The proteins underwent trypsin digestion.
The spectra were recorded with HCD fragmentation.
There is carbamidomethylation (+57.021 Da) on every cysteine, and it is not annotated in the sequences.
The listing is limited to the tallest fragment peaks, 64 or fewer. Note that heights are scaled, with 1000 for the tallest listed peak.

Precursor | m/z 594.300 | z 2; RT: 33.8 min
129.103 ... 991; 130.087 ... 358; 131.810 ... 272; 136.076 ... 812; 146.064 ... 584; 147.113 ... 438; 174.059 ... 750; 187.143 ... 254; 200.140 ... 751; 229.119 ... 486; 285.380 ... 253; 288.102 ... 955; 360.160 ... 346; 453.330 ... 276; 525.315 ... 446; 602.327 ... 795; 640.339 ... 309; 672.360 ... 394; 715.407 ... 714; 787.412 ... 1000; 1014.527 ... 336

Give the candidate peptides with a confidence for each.
* (ac)-MNIFDHQIK (confidence 99%)

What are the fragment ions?
147.113 -> y1+, 525.315 -> y4+, 640.339 -> y5+, 787.412 -> y6+, 174.059 -> b1+, 288.102 -> b2+, 129.103 -> y1-H2O+, 130.087 -> y1-NH3+, 146.064 -> a1+

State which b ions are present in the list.
b1 and b2.

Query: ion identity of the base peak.
m/z 787.412 is y6+: the last 6 residues (FDHQIK), charge 1+.

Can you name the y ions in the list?
y1, y4, y5 and y6.